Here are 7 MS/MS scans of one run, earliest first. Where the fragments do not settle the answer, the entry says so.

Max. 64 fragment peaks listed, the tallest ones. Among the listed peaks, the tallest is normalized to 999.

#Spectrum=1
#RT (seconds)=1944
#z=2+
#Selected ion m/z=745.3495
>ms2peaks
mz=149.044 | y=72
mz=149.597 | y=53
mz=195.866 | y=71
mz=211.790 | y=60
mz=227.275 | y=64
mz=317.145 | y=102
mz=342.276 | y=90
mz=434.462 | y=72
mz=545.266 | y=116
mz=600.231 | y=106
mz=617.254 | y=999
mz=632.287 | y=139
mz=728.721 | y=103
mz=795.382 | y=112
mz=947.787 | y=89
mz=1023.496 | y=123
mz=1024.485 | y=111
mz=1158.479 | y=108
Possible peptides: no reliable match

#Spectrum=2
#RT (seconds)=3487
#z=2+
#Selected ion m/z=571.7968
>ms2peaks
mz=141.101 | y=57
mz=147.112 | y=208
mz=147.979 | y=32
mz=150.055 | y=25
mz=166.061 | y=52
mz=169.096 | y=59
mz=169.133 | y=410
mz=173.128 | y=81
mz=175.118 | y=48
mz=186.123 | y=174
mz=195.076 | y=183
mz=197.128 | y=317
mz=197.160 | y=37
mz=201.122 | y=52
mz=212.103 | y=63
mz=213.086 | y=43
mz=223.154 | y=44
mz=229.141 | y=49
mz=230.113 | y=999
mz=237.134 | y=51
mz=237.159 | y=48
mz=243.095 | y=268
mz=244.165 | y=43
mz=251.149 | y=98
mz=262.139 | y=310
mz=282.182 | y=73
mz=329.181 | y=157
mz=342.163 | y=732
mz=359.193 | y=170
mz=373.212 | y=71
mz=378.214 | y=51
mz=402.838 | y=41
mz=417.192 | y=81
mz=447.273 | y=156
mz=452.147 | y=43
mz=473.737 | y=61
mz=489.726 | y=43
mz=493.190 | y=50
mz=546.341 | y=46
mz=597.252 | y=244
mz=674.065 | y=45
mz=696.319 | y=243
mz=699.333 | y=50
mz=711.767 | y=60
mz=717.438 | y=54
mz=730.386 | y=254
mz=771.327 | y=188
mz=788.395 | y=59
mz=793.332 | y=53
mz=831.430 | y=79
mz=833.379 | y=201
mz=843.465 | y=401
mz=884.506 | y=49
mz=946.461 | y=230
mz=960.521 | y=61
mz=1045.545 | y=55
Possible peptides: no peptide assigned

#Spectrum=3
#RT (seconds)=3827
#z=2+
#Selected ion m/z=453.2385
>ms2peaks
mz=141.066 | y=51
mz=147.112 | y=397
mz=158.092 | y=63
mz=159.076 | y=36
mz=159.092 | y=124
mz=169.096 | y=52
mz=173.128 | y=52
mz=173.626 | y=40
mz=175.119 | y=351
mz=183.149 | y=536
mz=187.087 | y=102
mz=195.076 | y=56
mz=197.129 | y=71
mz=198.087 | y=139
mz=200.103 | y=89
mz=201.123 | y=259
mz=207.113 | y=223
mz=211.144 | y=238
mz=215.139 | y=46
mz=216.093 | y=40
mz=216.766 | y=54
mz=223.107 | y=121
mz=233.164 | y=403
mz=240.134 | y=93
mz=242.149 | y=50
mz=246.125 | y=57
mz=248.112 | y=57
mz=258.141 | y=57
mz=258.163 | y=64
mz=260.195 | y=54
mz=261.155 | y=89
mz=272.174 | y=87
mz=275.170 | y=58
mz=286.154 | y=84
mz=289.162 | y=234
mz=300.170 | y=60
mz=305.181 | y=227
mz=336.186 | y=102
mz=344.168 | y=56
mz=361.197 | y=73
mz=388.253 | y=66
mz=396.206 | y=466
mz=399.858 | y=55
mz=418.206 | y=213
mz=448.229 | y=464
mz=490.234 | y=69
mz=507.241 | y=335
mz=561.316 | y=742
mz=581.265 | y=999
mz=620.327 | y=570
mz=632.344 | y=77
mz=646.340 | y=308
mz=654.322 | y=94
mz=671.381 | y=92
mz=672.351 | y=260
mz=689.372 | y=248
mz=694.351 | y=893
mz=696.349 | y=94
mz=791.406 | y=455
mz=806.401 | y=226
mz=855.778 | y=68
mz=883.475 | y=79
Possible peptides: {"GSAQLSWR via the M+1 peak": 0.90}
Annotated peaks:
158.09 → y1-17
159.09 → imm. W
175.12 → y1
198.09 → b3-18
336.19 → y5-18^2
344.17 → y2-17
361.20 → y2
448.23 → y3
561.32 → y4
672.35 → y5-17
689.37 → y5

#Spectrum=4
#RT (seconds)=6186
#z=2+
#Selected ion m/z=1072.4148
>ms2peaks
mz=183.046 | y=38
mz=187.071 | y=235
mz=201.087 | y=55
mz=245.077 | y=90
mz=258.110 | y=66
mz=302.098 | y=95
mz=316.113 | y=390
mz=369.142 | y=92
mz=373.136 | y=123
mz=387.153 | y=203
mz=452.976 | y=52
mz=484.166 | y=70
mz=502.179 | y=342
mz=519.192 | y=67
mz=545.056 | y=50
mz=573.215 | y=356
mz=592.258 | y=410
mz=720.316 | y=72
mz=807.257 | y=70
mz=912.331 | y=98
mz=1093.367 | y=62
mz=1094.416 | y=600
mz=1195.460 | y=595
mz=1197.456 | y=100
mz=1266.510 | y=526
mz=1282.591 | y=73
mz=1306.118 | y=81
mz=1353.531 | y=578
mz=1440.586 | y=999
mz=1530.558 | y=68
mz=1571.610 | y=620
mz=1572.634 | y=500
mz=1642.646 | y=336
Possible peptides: no reliable match

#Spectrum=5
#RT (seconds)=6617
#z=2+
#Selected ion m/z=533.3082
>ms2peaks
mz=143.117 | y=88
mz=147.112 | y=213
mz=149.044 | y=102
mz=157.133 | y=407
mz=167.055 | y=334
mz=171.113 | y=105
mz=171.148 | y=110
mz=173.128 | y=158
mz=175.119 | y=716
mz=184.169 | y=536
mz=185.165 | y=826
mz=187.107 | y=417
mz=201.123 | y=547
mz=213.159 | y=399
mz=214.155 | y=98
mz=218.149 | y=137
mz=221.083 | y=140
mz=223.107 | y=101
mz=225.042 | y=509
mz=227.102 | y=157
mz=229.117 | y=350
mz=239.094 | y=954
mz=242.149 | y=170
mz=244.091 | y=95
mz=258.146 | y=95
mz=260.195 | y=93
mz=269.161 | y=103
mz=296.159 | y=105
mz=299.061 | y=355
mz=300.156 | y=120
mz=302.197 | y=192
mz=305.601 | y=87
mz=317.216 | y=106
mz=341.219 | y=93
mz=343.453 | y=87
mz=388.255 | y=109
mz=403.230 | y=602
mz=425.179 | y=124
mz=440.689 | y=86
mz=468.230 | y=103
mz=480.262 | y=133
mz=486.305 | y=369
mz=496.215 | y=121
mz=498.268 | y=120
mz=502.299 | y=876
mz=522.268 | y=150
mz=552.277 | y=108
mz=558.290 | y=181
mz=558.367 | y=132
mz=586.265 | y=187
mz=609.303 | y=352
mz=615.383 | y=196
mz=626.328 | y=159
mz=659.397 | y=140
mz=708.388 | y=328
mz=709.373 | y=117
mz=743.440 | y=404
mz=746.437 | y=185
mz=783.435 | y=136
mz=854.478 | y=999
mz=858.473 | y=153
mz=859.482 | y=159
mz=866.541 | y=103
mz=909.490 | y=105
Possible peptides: not identified

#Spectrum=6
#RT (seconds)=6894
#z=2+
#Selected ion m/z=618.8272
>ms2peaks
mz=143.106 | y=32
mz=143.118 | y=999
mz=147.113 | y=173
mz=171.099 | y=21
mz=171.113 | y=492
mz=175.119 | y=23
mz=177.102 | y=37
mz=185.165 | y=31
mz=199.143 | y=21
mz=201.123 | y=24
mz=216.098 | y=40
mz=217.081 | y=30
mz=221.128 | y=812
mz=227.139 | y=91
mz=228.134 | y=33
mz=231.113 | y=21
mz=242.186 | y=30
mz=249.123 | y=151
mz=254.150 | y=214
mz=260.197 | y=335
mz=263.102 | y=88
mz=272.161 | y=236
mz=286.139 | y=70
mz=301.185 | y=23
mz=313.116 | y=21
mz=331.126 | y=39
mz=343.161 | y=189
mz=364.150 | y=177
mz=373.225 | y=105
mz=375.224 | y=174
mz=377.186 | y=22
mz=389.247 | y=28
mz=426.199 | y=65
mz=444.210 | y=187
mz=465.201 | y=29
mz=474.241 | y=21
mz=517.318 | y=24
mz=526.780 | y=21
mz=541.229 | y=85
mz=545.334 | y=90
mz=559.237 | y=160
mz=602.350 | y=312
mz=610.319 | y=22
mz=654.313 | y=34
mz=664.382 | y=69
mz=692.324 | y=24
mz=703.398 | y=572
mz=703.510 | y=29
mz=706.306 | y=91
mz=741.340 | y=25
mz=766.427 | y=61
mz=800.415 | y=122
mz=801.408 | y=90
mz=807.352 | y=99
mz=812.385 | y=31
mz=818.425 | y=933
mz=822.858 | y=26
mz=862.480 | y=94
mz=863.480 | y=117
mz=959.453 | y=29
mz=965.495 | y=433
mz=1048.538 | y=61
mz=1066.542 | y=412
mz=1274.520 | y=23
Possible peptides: {"GITFDTGGLDIK": 0.90}
Annotated peaks:
143.12 → a2
147.11 → y1
171.11 → b2
216.10 → internal TGG
217.08 → internal DT
221.13 → internal TF-28
228.13 → internal GGL
231.11 → internal TF-18
242.19 → y2-18
249.12 → internal TF
254.15 → b3-18
260.20 → y2
263.10 → internal FD
272.16 → b3
286.14 → internal GLD
331.13 → internal DTGG
343.16 → internal GGLD
364.15 → internal TFD
375.22 → y3
465.20 → internal TFDT
474.24 → y9-18^2
545.33 → y5
602.35 → y6
610.32 → p-17^2
692.32 → b7
703.40 → y7
800.42 → y8-18
818.43 → y8
959.45 → b10-18
965.50 → y9
1048.54 → y10-18
1066.54 → y10

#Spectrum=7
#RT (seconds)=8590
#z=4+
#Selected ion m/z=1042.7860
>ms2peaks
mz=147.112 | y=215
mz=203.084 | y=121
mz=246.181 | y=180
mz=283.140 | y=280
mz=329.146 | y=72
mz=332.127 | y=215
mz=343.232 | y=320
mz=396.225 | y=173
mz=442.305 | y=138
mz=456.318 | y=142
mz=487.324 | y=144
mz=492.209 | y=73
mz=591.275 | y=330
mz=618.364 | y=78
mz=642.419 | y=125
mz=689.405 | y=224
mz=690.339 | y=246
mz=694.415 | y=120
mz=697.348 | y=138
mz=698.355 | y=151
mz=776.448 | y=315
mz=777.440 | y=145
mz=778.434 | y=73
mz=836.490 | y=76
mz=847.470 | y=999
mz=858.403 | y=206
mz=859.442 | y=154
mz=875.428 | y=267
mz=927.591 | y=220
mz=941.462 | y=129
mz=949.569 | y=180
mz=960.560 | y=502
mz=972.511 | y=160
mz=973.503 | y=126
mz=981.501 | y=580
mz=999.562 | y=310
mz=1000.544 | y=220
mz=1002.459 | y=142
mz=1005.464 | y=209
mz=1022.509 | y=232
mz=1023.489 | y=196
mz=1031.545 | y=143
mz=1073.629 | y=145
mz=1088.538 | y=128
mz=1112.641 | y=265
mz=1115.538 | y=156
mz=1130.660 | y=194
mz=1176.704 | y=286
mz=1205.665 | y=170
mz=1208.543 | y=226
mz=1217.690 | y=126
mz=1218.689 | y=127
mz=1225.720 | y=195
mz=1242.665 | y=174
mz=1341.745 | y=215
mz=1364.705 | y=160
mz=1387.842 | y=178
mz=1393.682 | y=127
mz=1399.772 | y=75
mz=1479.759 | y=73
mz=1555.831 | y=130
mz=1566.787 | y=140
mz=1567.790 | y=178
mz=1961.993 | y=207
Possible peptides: no reliable match

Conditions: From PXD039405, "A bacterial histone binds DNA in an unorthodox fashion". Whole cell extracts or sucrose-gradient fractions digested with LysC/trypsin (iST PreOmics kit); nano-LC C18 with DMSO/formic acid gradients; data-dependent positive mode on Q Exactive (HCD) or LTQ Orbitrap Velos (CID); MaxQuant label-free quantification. The sample: organism: Bdellovibrio bacteriovorus; material: cells; extract: whole cell extract; method: Q Exactive, HCD, 120 min gradient. Proteins were proteolysed with trypsin. Ions fragmented via HCD.